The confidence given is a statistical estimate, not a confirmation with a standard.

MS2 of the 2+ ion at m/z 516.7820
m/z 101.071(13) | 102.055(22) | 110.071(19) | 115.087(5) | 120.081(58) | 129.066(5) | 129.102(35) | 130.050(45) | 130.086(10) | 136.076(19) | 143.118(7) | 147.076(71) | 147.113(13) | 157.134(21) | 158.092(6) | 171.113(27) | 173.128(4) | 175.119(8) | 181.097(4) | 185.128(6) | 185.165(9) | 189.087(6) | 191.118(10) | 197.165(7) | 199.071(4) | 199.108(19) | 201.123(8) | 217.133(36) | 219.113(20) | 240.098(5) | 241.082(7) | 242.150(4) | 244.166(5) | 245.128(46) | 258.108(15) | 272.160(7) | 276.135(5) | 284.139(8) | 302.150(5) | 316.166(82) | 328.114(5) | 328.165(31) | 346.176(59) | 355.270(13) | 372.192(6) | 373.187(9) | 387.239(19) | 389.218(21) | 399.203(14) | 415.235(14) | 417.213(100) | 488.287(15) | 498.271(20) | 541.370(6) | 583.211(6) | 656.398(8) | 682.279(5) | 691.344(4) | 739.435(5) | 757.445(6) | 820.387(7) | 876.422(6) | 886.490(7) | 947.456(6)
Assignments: 147.076 = y_1 +Q, 355.270 = b_3 +KLI, 541.370 = b_5 +SV, 656.398 = b_6 +D, 757.445 = b_7 +T, 886.490 = b_8 +E, 129.066 = y_1-H2O, 130.050 = y_1-NH3, 258.108 = y_2-H2O, 739.435 = b_7-H2O, 101.071 = Q immonium, 102.055 = E immonium
Ranked matches:
1. KLISVDTEQ - 99%
Error: -0.4 ppm | Explained intensity: 20% | Bond coverage: 5 of 8 | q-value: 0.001 | From protein: Ceruloplasmin (Cp, Q61147) | Residues: 43-51 | Organism: Mus musculus | Neutral mass: 1031.549 Da | Order not fixed by the main ion series: K1-I3, S4-V5

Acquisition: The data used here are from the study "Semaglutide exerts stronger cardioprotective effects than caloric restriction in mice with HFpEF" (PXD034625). Species sampled: Mus musculus. Proteins from plasma digested with trypsin, peptides fractionated offline (Dionex Ultimate 3000), separated by Easy-nLC 1200 and measured on Orbitrap Exploris 480 or Q Exactive HF; DDA library runs, DIA for samples. enzyme=trypsin. MS/MS fragmentation: HCD.